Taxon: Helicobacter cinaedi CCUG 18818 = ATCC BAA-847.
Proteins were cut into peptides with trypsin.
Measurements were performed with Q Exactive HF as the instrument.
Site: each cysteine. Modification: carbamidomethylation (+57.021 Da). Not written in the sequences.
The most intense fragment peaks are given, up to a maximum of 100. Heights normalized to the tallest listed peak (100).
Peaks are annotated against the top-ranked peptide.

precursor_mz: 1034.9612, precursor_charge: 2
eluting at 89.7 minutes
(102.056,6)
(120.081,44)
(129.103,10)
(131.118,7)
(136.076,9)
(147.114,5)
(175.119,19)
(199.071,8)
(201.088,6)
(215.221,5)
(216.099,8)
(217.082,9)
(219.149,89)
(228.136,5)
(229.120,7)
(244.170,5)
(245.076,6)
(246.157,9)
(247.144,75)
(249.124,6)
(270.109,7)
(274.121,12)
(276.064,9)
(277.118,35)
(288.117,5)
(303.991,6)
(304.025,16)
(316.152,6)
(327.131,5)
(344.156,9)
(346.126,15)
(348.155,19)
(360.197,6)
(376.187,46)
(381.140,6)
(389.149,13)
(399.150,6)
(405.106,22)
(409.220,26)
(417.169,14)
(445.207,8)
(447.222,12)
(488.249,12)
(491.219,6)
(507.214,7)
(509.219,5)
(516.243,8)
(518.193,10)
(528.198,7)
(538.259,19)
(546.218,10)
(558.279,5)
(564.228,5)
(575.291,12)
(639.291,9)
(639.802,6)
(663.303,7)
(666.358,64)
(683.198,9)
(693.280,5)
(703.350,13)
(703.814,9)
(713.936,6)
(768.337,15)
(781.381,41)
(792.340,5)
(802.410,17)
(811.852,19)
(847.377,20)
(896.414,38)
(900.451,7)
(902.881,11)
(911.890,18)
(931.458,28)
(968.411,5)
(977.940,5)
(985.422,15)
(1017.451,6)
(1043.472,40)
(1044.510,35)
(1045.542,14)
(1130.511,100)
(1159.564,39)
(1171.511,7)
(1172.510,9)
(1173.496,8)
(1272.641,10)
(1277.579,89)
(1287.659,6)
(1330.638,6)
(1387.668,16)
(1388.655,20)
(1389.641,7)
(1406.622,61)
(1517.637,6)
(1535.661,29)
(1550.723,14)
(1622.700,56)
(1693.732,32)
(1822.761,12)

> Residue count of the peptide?
Length: 17 residues.

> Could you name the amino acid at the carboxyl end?
R, that is, arginine.

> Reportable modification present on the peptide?
Nope.

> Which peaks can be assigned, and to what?
y(1) (175.119) | y(2) (246.157) | y(3) (409.220) | y(4) (538.259) | y(5) (666.358) | y(6) (781.381) | y(7) (896.414) | y(8) (1043.472) | y(9) (1130.511) | y(10) (1277.579) | y(10)++ (639.291) | y(11) (1406.622) | y(11)++ (703.814) | y(12) (1535.661) | y(12)++ (768.337) | y(13) (1622.700) | y(13)++ (811.852) | y(14) (1693.732) | y(14)++ (847.377) | y(15) (1822.761) | y(15)++ (911.890) | y(16)++ (985.422) | b(2) (247.144) | b(3) (376.187) | b(4) (447.222) | b(6) (663.303) | b(7) (792.340) | b(10) (1173.496) | y(12)-H2O (1517.637) | y(15)-H2O++ (902.881) | b(5)-H2O (516.243) | a(2) (219.149) | internal-SE-H2O (199.071) | internal-EA (201.088) | internal-SE (217.082) | internal-FE-CO (249.124) | internal-EAS-H2O (270.109) | internal-FE (277.118) | internal-EAS (288.117) | internal-SEE (346.126) | internal-FEA (348.155) | Imm-E (102.056) | Imm-F (120.081) | Imm-Y (136.076)

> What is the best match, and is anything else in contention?
VFEASEEFSFDDKEYAR [confident, 99%]